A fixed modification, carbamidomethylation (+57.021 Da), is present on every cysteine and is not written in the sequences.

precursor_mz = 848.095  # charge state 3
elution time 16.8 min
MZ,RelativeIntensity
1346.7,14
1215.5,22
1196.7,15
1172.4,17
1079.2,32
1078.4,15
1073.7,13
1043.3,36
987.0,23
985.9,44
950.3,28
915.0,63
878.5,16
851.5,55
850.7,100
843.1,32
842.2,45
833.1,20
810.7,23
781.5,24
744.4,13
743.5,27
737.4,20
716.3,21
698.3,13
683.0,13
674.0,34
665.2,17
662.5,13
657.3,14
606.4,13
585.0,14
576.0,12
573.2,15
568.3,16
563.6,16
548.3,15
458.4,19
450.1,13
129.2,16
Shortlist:
- LSDAADAAKPGAKPDAGKESAGASASAK - high, 90%
PTMs: none
Elemental formula: C105H176N32O41
Monoisotopic mass: 2541.2671 Da
Intensity explained: 61%
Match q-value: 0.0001
Protein match: Translation initiation factor 2 (TK0001_5588, A0A2N9AXV3)
Location: 260-287
Taxon: Methylorubrum extorquens
Peak identities:
| m/z | ion |
|---|---|
| 850.7 | y_19(2+) |
| 915.0 | y_20(2+) |
| 842.2 | precursor-H2O(3+) |
| 985.9 | y_22(2+) |
| 1043.3 | y_23(2+) |
| 674.0 | y_15(2+) |
| 950.3 | y_21(2+) |
| 743.5 | y_25(3+) |
| 781.5 | y_26(3+) |
| 810.7 | y_27(3+) |
| 1215.5 | y_27(2+) |
| 833.1 | b_18(2+) |
| 458.4 | b_5 |
| 878.5 | y_10 |
| 129.2 | y_1-H2O |
| 1078.4 | y_24(2+) |
| 1196.7 | b_13 |
| 573.2 | b_6 |
| 1346.7 | y_15 |
| 662.5 | y_8 |

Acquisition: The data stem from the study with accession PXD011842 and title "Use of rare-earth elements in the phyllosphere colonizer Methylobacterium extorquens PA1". Organism(s): Methylorubrum extorquens PA1. The proteins were cleaved with trypsin. Precursors were fragmented using HCD; instrument: Orbitrap Fusion. Low-resolution MS/MS; allow 0.5 m/z on fragment masses.